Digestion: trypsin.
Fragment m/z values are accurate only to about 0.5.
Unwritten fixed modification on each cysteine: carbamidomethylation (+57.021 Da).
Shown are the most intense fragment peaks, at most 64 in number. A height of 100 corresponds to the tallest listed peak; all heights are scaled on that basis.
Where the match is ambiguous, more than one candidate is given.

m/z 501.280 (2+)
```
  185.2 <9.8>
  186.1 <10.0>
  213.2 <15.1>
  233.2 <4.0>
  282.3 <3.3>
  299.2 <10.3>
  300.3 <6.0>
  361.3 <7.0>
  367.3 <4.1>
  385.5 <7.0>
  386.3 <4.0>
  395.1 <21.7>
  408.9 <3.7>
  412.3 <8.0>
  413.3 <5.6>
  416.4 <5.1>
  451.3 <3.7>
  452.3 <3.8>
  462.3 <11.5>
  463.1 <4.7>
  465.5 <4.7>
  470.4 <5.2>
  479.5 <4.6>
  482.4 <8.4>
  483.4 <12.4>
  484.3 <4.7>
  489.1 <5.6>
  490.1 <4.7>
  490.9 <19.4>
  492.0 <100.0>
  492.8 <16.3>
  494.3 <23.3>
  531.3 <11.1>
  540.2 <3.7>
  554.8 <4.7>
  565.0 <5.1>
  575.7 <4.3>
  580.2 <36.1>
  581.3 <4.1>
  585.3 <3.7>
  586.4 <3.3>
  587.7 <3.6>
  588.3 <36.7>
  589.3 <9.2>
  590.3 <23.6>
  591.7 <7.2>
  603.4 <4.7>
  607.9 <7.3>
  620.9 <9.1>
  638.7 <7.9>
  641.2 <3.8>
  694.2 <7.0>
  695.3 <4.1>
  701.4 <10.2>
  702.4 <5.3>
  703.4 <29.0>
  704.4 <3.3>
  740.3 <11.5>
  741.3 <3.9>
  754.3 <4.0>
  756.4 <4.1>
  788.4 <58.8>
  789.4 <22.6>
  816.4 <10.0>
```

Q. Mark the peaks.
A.
186.1 → b2+
299.2 → b3+
361.3 → y2+
412.3 → b4+
462.3 → y3+
463.1 → y3+ iso1
492.0 → precursor-H2O++
540.2 → b5+
590.3 → y4+
703.4 → y5+
704.4 → y5+ iso1
816.4 → y6+

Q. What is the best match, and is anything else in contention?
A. ANILQTWR (confident)

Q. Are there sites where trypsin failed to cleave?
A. None present.

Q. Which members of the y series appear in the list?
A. y2, y3, y4, y5 and y6.

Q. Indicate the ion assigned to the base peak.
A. The peak at m/z 492.0 is the ion precursor-H2O++, which here means the whole peptide after loss of water.

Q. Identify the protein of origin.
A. Glycine--tRNA ligase (CGI_10023418, K1QBV3), residues 103 to 110 (shared; other genes: 3).